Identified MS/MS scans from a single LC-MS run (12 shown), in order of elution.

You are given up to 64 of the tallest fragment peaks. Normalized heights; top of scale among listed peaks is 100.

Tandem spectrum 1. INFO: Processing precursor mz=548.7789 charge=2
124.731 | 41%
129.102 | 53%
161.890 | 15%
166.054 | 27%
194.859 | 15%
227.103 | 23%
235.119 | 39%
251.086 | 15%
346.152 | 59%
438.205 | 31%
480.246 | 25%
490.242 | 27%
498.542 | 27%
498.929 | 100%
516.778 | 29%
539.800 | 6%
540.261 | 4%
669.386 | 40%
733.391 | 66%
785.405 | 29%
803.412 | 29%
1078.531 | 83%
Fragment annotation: 166.05 is y(1) +M(ox), 438.21 is y(4) +GSK, 733.39 is y(7) +PVV, 480.25 is y(9)^2+ +PE, 235.12 is b(2) +HP, 803.41 is b(8), 346.15 is b(3)-H2O, 785.41 is b(8)-H2O, 516.78 is parent-CH4SO^2+, 540.26 is parent-NH3^2+
Candidates:
- HPEPVVGSKM(ox) | 99%
Formula: C47H77N13O15S
Calculated mass: 1095.5383 Da
Mass error: +4.5 ppm
Bond coverage: 6 of 9
Measured neutral mass: 1095.543 Da

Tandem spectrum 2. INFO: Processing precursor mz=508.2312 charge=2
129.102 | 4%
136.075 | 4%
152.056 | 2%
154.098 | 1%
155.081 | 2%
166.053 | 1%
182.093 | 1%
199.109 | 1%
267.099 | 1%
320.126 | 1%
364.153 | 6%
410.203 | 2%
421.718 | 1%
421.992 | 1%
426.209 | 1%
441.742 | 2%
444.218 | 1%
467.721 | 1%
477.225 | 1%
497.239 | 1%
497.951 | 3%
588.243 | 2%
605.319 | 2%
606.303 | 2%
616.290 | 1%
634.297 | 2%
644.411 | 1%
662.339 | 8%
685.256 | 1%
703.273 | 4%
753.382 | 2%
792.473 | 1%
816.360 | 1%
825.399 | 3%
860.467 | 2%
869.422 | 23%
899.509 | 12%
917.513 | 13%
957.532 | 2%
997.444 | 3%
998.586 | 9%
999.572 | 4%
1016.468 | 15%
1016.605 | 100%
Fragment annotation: 166.05 is y(1) +M(ox), 267.10 is y(2) +T, 364.15 is y(3) +P, 588.24 is y(5) +SH, 703.27 is y(6) +D, 816.36 is y(7) +L, 685.26 is y(6)-H2O, 182.09 is b(2)-H2O, 410.20 is b(4)-H2O, 497.24 is b(5)-H2O, 634.30 is b(6)-H2O
Candidates:
- QALDSHPTM(ox) | 90%
Formula: C41H66N12O16S
Calculated mass: 1014.4440 Da
Mass error: +3.7 ppm
Bond coverage: 6 of 8
Measured neutral mass: 1014.448 Da

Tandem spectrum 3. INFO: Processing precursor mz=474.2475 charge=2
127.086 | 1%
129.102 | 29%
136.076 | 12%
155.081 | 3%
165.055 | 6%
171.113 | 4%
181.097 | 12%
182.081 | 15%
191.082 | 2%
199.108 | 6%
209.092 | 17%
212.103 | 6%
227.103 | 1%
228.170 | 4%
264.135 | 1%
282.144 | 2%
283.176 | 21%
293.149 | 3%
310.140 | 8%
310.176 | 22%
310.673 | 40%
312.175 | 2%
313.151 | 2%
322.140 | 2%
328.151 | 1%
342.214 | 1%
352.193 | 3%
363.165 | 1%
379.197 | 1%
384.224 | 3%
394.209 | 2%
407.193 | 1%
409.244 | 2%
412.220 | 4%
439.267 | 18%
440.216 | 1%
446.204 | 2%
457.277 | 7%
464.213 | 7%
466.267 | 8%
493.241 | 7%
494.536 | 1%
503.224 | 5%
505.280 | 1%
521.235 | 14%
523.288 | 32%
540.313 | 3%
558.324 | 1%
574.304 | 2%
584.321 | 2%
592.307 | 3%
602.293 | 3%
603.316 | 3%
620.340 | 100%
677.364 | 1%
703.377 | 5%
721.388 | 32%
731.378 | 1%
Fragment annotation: 182.08 is y(1) +Y, 310.18 is y(2) +K, 409.24 is y(3) +V, 466.27 is y(4) +G, 523.29 is y(5) +G, 620.34 is y(6) +P, 310.67 is y(6)^2+, 721.39 is y(7) +T, 227.10 is b(2) +EP, 328.15 is b(3) +T, 293.15 is y(2)-NH3, 603.32 is y(6)-NH3, 703.38 is y(7)-H2O, 352.19 is y(7)-H2O^2+, 209.09 is b(2)-H2O, 310.14 is b(3)-H2O, 407.19 is b(4)-H2O, 464.21 is b(5)-H2O, 521.24 is b(6)-H2O, 199.11 is a(2), 127.09 is int PG-CO, 155.08 is int PG, 212.10 is int PGG, 228.17 is int VK, 313.15 is int TPGG, 342.21 is int GGVK, 439.27 is int PGGVK, 136.08 is immonium Y
Candidates:
- EPTPGGVKY | 99%
Formula: C43H66N10O14
Calculated mass: 946.4760 Da
Mass error: +4.7 ppm
Bond coverage: 7 of 8
Measured neutral mass: 946.480 Da

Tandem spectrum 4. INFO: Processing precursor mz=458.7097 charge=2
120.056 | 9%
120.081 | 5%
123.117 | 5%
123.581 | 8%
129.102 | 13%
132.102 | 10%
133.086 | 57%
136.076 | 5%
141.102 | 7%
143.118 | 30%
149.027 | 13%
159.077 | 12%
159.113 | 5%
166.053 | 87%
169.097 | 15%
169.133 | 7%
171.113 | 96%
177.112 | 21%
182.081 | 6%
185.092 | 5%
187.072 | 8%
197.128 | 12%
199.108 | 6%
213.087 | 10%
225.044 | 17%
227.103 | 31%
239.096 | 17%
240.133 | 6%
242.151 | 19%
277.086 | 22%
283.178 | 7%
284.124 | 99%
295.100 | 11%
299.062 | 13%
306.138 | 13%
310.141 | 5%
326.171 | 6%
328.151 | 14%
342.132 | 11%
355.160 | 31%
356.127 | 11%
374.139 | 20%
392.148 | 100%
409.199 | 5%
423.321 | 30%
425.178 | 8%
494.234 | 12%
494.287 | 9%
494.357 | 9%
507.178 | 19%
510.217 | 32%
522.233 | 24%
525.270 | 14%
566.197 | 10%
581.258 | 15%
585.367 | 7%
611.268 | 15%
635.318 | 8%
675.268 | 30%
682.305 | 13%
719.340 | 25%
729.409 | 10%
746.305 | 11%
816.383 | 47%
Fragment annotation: 166.05 is y(1) +M(ox), 295.10 is y(2) +E, 392.15 is y(3) +P, 507.18 is y(4) +D, 675.27 is y(6) +PA, 746.31 is y(7) +A, 171.11 is b(2) +VA, 242.15 is b(3) +A, 525.27 is b(6) +PAD, 277.09 is y(2)-H2O, 328.15 is y(3)-CH4SO, 374.14 is y(3)-H2O, 611.27 is y(6)-CH4SO, 682.31 is y(7)-CH4SO, 143.12 is a(2), 240.13 is int AAP, 284.12 is int PAD, 342.13 is int DPE, 355.16 is int APAD
Candidates:
- VAAPADPEM(ox) | 99%
Formula: C38H61N9O15S
Calculated mass: 915.4008 Da
Mass error: +4.4 ppm
Bond coverage: 6 of 8
Measured neutral mass: 915.405 Da

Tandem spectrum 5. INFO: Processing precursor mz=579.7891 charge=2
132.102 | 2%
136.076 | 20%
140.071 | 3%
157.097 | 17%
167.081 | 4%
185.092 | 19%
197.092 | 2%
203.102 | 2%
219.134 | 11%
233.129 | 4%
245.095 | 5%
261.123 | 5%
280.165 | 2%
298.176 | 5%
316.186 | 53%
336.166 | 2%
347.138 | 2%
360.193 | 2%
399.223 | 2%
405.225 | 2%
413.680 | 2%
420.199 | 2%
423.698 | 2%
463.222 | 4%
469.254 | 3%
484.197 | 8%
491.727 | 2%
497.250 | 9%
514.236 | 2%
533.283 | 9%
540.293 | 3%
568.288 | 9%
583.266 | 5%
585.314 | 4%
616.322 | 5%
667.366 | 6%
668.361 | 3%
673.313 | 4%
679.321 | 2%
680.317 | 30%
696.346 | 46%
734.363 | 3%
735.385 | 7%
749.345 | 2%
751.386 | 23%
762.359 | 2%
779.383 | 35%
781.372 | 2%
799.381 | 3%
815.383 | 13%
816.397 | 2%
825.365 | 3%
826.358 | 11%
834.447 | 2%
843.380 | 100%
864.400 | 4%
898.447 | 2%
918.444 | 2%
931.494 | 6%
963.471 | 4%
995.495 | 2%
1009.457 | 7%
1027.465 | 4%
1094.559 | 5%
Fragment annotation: 132.10 is y(1) +L, 219.13 is y(2) +S, 316.19 is y(3) +P, 463.22 is y(4) +M(ox), 799.38 is y(7) +HAQ, 898.45 is y(8) +V, 995.50 is y(9) +P, 261.12 is b(2) +YP, 360.19 is b(3) +V, 497.25 is b(4) +H, 568.29 is b(5) +A, 696.35 is b(6) +Q, 843.38 is b(7) +M(ox), 1027.47 is b(9) +PS, 514.24 is b(9)^2+, 298.18 is y(3)-H2O, 399.22 is y(4)-CH4SO, 781.37 is y(7)-H2O, 834.45 is y(8)-CH4SO, 931.49 is y(9)-CH4SO, 679.32 is b(6)-NH3, 779.38 is b(7)-CH4SO, 825.37 is b(7)-H2O, 826.36 is b(7)-NH3, 413.68 is b(7)-NH3^2+, 963.47 is b(9)-CH4SO, 1009.46 is b(9)-H2O, 233.13 is a(2), 469.25 is a(4), 540.29 is a(5), 815.38 is a(7), 157.10 is int PS-CO, 167.08 is int PS-H2O, 185.09 is int PS, 245.10 is int M(ox)P, 347.14 is int AQM(ox), 405.23 is int PVHA, 484.20 is int HAQM(ox), 533.28 is int PVHAQ, 680.32 is int PVHAQM(ox), 136.08 is immonium Y
Candidates:
- YPVHAQM(ox)PSL | 99%
Formula: C52H79N13O15S
Calculated mass: 1157.5539 Da
Mass error: +8.4 ppm
Bond coverage: 9 of 9
Measured neutral mass: 1157.564 Da

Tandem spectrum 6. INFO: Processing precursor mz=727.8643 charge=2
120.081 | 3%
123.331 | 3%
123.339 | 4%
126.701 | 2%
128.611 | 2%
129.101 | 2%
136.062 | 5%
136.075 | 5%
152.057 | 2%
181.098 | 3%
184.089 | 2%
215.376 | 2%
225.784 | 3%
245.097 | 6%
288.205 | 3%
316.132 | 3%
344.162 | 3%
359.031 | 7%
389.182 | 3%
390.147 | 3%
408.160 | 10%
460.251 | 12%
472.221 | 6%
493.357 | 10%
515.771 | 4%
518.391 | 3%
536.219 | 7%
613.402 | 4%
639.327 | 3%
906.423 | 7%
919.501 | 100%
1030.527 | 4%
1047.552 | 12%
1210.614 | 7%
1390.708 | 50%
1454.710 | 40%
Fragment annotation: 288.21 is y(2) +RL, 460.25 is y(4) +GD, 919.50 is y(8), 1047.55 is y(9) +Q, 1210.61 is y(10) +Y, 245.10 is b(2) +M(ox)P, 408.16 is b(3) +Y, 536.22 is b(4) +Q, 1030.53 is y(9)-NH3, 515.77 is y(9)-NH3^2+, 181.10 is b(2)-CH4SO, 344.16 is b(3)-CH4SO, 390.15 is b(3)-H2O, 472.22 is b(4)-CH4SO, 1454.71 is parent, 389.18 is int PYQ, 120.08 is immonium F, 136.08 is immonium Y
Candidates:
- M(ox)PYQPFSKGDRL | 90%
Formula: C65H99N17O19S
Calculated mass: 1453.7024 Da
Mass error: +8.0 ppm
Bond coverage: 5 of 11
Measured neutral mass: 1453.714 Da

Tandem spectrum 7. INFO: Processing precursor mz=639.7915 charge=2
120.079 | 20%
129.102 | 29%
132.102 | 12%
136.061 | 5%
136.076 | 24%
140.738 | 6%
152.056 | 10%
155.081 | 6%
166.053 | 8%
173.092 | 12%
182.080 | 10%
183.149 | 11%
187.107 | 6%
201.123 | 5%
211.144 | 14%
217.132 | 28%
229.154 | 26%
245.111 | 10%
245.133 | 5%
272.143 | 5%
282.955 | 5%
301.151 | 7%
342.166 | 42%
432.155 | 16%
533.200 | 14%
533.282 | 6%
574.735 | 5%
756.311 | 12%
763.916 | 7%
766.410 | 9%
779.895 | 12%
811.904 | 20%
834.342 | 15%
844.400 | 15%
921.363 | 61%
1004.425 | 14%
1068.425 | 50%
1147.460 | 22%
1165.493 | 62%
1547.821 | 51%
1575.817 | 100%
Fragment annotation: 166.05 is y(1) +M(ox), 432.16 is y(3) +HE, 533.20 is y(4) +T, 834.34 is y(7) +SDV, 921.36 is y(8) +S, 1068.43 is y(9) +F, 1165.49 is y(10) +P, 211.14 is b(2) +IP, 1147.46 is y(10)-H2O, 183.15 is a(2), 120.08 is immonium F
Candidates:
- IPFSSDVTHEM(ox) | 99%
Formula: C55H83N13O20S
Calculated mass: 1277.5598 Da
Mass error: +6.8 ppm
Bond coverage: 7 of 10
Measured neutral mass: 1277.568 Da

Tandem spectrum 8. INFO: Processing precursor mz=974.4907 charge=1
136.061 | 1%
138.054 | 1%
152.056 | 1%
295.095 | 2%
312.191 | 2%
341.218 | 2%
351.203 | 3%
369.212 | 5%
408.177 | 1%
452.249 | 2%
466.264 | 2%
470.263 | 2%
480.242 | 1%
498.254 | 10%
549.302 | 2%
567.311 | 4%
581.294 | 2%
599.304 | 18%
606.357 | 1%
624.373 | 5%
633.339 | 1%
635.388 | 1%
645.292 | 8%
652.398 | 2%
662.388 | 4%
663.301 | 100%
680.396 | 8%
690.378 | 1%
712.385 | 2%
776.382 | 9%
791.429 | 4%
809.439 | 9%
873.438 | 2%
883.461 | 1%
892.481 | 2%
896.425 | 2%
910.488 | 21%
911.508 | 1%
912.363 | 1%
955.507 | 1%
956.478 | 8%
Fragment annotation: 295.10 is y(2) +EM(ox), 408.18 is y(3) +I, 663.30 is y(6) +PGT, 776.38 is y(7) +I, 873.44 is y(8) +P, 312.19 is b(3) +TPI, 466.26 is b(5) +PG, 567.31 is b(6) +T, 680.40 is b(7) +I, 809.44 is b(8) +E, 599.30 is y(6)-CH4SO, 645.29 is y(6)-H2O, 712.39 is y(7)-CH4SO, 549.30 is b(6)-H2O, 662.39 is b(7)-H2O, 791.43 is b(8)-H2O, 652.40 is a(7), 910.49 is parent-CH4SO, 956.48 is parent-H2O, 369.21 is int IPGT, 498.25 is int PGTIE
Candidates:
- TPIPGTIEM(ox) | 99%
Formula: C42H71N9O15S
Calculated mass: 973.4790 Da
Mass error: +4.5 ppm
Bond coverage: 7 of 8
Measured neutral mass: 973.483 Da

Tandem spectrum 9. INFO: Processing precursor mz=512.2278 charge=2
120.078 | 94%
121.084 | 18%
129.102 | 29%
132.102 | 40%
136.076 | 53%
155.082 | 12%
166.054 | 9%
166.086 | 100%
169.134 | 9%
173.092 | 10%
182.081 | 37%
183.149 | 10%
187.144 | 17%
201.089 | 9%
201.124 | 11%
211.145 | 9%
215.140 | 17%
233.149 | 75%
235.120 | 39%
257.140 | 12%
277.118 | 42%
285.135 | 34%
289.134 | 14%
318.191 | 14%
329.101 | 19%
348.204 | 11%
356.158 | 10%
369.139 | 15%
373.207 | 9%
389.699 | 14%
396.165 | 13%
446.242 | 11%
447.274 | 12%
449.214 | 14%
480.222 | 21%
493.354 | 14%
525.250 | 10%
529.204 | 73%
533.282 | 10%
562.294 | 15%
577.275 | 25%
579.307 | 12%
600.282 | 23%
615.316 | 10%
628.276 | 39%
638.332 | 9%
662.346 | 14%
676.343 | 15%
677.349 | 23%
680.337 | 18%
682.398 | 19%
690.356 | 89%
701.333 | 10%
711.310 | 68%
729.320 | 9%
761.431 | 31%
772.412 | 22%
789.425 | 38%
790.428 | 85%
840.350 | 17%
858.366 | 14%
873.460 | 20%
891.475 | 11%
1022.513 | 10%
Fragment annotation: 166.09 is y(1) +F, 285.14 is b(2) +HF, 529.20 is b(4) +ED, 628.28 is b(5) +V, 729.32 is b(6) +T, 858.37 is b(7) +E, 277.12 is y(2)-H2O, 396.17 is b(3)-H2O, 711.31 is b(6)-H2O, 356.16 is b(6)-H2O^2+, 840.35 is b(7)-H2O, 257.14 is a(2), 600.28 is a(5)
Candidates:
- HFEDVTEF | 98%
Formula: C47H62N10O16
Calculated mass: 1022.4345 Da
Mass error: +6.4 ppm
Bond coverage: 5 of 7
Measured neutral mass: 1022.441 Da

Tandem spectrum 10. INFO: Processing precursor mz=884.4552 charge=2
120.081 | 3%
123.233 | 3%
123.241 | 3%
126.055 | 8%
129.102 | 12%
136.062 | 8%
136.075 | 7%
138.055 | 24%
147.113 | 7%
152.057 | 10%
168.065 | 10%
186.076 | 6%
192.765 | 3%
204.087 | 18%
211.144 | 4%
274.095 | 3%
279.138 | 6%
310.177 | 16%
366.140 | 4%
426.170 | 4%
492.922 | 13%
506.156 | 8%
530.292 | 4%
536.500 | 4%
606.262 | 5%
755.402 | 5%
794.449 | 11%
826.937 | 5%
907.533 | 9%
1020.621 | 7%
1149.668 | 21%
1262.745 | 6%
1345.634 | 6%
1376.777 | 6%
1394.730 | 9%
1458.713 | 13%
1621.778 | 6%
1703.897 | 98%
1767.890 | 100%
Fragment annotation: 147.11 is y(1) +K, 310.18 is y(2) +Y, 794.45 is y(6), 907.53 is y(7) +I, 1020.62 is y(8) +I, 1149.67 is y(9) +E, 1262.75 is y(10) +I, 1376.78 is y(11) +N, 826.94 is y(13)^2+ +EM(ox), 506.16 is b(4), 1345.63 is b(11), 1458.71 is b(12) +L, 1621.78 is b(13) +Y, 129.10 is y(1)-H2O, 1394.73 is b(12)-CH4SO, 1767.89 is parent, 136.08 is immonium Y
Candidates:
- DEM(ox)NIEIIRNTLYK | 99%
Formula: C76H126N20O26S
Calculated mass: 1766.8873 Da
Mass error: +4.8 ppm
Bond coverage: 10 of 13
Measured neutral mass: 1766.896 Da

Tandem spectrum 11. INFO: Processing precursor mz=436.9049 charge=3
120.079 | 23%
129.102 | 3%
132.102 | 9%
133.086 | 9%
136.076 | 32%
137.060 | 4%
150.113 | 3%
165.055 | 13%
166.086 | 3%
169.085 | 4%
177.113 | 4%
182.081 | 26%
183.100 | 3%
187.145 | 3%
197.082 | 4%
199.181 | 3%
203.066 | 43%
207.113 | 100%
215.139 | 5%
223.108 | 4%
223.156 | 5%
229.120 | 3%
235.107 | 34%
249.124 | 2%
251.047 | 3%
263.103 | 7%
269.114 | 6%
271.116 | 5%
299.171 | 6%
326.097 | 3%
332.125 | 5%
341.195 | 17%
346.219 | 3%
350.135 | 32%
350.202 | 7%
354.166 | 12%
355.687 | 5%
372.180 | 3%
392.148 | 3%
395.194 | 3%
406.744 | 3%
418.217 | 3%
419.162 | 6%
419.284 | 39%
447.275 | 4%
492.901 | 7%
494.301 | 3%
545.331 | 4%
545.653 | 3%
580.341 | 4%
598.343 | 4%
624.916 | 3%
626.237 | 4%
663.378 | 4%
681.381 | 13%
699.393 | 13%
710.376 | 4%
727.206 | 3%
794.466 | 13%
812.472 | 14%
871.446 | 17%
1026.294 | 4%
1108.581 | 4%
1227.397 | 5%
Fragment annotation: 182.08 is y(1) +Y, 269.11 is y(2) +S, 372.18 is b(3) +HPH, 598.34 is b(5) +II, 699.39 is b(6) +T, 350.20 is b(6)^2+, 812.47 is b(7) +L, 406.74 is b(7)^2+, 354.17 is b(3)-H2O, 580.34 is b(5)-H2O, 681.38 is b(6)-H2O, 341.20 is b(6)-H2O^2+, 794.47 is b(7)-H2O, 136.08 is immonium Y
Candidates:
- HPHIITLIDSY | 99%
Formula: C61H93N15O17
Calculated mass: 1307.6874 Da
Mass error: +4.2 ppm
Bond coverage: 6 of 10
Measured neutral mass: 1307.693 Da

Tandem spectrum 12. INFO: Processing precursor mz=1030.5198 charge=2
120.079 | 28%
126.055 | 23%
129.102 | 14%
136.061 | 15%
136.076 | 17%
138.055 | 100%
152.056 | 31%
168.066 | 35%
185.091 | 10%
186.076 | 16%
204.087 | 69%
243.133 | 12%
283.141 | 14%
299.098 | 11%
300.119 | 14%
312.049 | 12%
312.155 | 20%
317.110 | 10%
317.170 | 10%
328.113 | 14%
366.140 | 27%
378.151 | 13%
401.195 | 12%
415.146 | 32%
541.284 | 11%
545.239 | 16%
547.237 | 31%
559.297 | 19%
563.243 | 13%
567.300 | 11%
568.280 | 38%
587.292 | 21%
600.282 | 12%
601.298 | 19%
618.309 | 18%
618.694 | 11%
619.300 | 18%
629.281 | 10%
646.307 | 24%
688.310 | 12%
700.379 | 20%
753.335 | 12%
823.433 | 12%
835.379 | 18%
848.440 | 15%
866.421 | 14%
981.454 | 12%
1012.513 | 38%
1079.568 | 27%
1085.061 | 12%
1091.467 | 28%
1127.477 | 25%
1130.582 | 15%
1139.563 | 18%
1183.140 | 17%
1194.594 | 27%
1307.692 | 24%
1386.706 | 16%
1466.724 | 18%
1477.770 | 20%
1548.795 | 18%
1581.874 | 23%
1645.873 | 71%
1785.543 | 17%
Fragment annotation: 1079.57 is y(9), 1194.59 is y(10) +D, 1307.69 is y(11) +L, 1477.77 is y(13) +GL, 1548.80 is y(14) +A, 1645.87 is y(15) +P, 823.43 is y(15)^2+, 185.09 is b(2) +SP, 300.12 is b(3) +D, 415.15 is b(4) +D, 753.34 is b(8), 866.42 is b(9) +L, 981.45 is b(10) +D, 243.13 is y(2)-NH3, 1581.87 is y(15)-CH4SO, 328.11 is int PDD, 120.08 is immonium F
Candidates:
- SPDDPAGLLDLRQGM(ox)FAQL | 90%
Formula: C89H142N24O30S
Calculated mass: 2059.0044 Da
Mass error: +10.0 ppm
Bond coverage: 8 of 18
Measured neutral mass: 2059.025 Da

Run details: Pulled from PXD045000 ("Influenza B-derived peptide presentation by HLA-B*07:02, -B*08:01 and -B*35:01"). Source organism: Homo sapiens. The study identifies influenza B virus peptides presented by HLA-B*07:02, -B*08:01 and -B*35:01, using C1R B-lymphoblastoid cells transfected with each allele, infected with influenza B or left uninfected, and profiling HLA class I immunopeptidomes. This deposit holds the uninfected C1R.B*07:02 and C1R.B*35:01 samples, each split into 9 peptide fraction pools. Recorded for this sample: strain: C1R.B*35:01; material: B-lymphoblastoid cells; genotype: transfected with HLA-B*35:01; treatment: uninfected; extract: HLA class I peptides immunopurified with W6/32 antibody; fraction: pool 9. No protease was used to prepare these peptides. The measurements were made on Q Exactive.